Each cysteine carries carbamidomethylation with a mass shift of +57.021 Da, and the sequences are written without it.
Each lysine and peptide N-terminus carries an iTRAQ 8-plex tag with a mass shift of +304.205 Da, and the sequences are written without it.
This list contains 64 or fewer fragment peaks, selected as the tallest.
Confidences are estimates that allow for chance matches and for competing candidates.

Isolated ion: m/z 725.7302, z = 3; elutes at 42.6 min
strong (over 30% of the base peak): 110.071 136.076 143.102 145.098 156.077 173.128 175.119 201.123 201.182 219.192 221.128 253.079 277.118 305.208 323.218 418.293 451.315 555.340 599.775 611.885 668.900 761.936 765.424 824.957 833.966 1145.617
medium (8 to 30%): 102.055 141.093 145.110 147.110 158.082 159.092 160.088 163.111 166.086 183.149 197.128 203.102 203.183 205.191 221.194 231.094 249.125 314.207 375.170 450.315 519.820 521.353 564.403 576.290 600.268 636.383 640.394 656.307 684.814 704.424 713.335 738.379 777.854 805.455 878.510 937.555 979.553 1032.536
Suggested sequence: KTEAALGGADSGLTEF - 0.99
Mods: only the fixed ones; Molecular formula: C81[13C]14H155N23[15N]2O32; Calculated mass: 2174.1680 Da; Intensity explained: 21%; Backbone bonds with an ion: 10 of 15; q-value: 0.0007; Measured neutral mass: 2174.169 Da; Specificity: one end was not made by the enzyme; Residues whose order the peaks leave open: K1-A4, L13-E15
Peak annotations: [(761.936, "b10++"), (824.957, "b12-H2O++"), (555.340, "b5++"), (833.966, "b12++"), (668.900, "b8++"), (277.118, "y2-H2O"), (611.885, "b6++"), (166.086, "y1"), (102.055, "immonium E"), (704.424, "b9++"), (640.394, "b7++"), (519.820, "b4++"), (805.455, "b11++")]

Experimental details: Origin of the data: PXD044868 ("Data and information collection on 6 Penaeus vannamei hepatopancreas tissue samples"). The sample originates from Penaeus vannamei. Experimental condition: material: hepatopancreas; treatment: white spot syndrome virus infection; time: 12 h post infection. Peptides were generated by digestion with trypsin. Instrument = Q Exactive HF.